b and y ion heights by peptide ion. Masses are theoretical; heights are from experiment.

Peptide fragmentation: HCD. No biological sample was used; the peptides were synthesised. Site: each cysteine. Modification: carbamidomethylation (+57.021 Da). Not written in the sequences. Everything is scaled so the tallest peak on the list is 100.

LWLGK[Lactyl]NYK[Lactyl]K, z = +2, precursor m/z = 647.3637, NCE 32
147.113 28 y1
300.171 86 b2
347.229 17 y2
470.276 3 b4
497.782 8 y7++
510.292 10 y3
624.335 23 y4
824.451 8 y5
881.473 81 y6
994.557 100 y7
1180.636 5 y8

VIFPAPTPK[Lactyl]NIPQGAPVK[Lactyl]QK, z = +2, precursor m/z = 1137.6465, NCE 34
147.113 13 y1
213.160 26 b2
475.287 16 y3
671.409 41 y5
774.941 16 y13++
799.467 13 y7
958.036 8 y17++
1024.579 100 y9
1137.630 75 b10
1251.706 9 y11
1548.874 26 y13
1746.975 8 y15

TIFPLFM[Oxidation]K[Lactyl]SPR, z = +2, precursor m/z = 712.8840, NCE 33
175.119 22 y1
215.139 85 b2
272.172 12 y2
359.204 11 y3
362.207 6 b3
427.215 7 y6++
532.284 100 y8++
559.320 16 y4
605.818 26 y9++
706.355 19 y5
853.424 57 y6
966.508 37 y7
1063.560 90 y8
1210.629 22 y9